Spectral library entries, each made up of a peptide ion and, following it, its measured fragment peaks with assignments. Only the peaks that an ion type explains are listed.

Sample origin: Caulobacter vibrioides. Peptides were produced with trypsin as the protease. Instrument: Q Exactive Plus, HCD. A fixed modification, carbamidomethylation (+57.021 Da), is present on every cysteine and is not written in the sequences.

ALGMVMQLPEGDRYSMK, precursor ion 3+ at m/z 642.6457
136.08 20 immonium Y
147.11 9 y1
157.13 97 a2
161.07 4 int. GM-28
171.11 3 int. LG
185.13 31 b2
189.07 17 int. GM
203.12 12 int. MV-28
214.15 8 a3
227.10 3 int. PE
231.12 8 int. MV
242.15 49 b3
260.11 33 int. MQ
288.14 27 int. GMV
359.18 20 int. VMQ
373.19 11 b4
472.26 3 b5
541.75 23 y9^2
598.29 4 y10^2
653.81 3 y11-17^2
684.35 4 y5
727.84 29 y12^2
777.38 10 y13^2
856.40 7 y7
871.41 10 y15^2
871.90 15 y15^2 iso1
1065.47 8 y9-17
1082.49 100 y9
1195.58 20 y10
1323.65 4 y11
1454.67 3 y12
Confidence: very high, 99%

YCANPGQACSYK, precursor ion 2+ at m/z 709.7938
133.04 14 immonium C(cam)
136.08 94 immonium Y
232.07 7 int. CA
283.14 5 int. ANP
296.11 16 a2
324.10 49 b2
346.12 8 int. CAN
395.14 16 b3
455.71 8 y8^2
509.18 6 b4
514.21 5 int. PGQAC
557.24 14 y4
628.28 15 y5
813.35 14 y7
910.41 100 y8
1024.46 21 y9
1095.50 24 y10
Confidence: very high, 99%

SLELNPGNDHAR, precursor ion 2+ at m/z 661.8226
102.06 3 immonium E
110.07 3 immonium H
173.13 63 a2
175.12 13 y1
201.12 59 b2
215.14 6 int. LE-28
225.12 7 int. LE-18
228.13 3 int. LN
243.13 10 int. LE
246.16 3 y2
302.17 3 a3
325.19 5 int. LNP
330.17 50 b3
339.17 3 int. ELN-18
357.18 3 int. ELN
383.22 24 y3
383.68 22 y7^2
440.70 6 y8^2
443.25 6 b4
669.31 10 y6
749.33 3 y7-17
766.36 100 y7
863.38 3 y8-17
880.40 32 y8
993.48 11 y9
1122.53 11 y10
Confidence: high, 90%

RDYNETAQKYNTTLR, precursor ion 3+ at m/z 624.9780
136.08 17 immonium Y
158.09 12 y1-17
175.12 85 y1
381.16 20 b6-18^2
503.77 20 y8-17^2
604.34 47 y5
619.30 41 precursor-17^3
678.28 33 b5
767.40 100 y6
779.34 40 b6
850.37 49 b7
895.50 53 y7
978.43 46 b8
1023.55 21 y8
Confidence: very high, 99%